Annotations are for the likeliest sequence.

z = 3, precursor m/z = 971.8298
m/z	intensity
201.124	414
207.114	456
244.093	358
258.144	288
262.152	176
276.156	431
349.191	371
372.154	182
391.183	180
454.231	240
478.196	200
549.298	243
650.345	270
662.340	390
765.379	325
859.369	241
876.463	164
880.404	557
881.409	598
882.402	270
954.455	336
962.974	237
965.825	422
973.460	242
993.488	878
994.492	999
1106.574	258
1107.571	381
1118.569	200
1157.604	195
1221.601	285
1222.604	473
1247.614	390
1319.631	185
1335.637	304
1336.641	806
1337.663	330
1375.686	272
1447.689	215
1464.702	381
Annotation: {"276.156": "y2", "391.183": "y3", "662.340": "y6", "876.463": "y8", "1118.569": "y10", "1247.614": "y11", "859.369": "b7", "258.144": "y2-H2O", "201.124": "a2", "965.825": "p-H2O+++", "372.154": "ENQ internal", "454.231": "PINE internal"}
Putative peptide: EVEDKEEIPINELKENQTISLADEK [90%]
Molecular formula: C124H205N31O49 | Calculated monoisotopic mass: 2912.4502 Da | Bonds covered: 7 of 24
Looks chimeric with: SFNEQNDILDDTSLSSR, 2+, precursor 970.95. Ions: y2 262.152, b4 478.196, y5 549.298, y6 650.345, y7 765.379, y8 880.404, y9 993.488, y10 1106.574, y11 1221.601, y12 1335.637

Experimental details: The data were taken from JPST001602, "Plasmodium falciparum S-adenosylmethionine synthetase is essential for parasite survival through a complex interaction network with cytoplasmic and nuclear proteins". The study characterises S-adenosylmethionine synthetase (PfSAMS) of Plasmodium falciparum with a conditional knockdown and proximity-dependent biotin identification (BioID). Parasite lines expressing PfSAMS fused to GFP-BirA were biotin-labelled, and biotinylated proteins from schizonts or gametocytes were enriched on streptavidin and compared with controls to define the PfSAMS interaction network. Recorded for this sample: organism: Plasmodium falciparum; strain: NF54; extract: streptavidin pull-down of biotinylated proteins; method: nanoLC-MS/MS Orbitrap Exploris 480 DDA positive mode. Protease: trypsin. Dissociation method: HCD.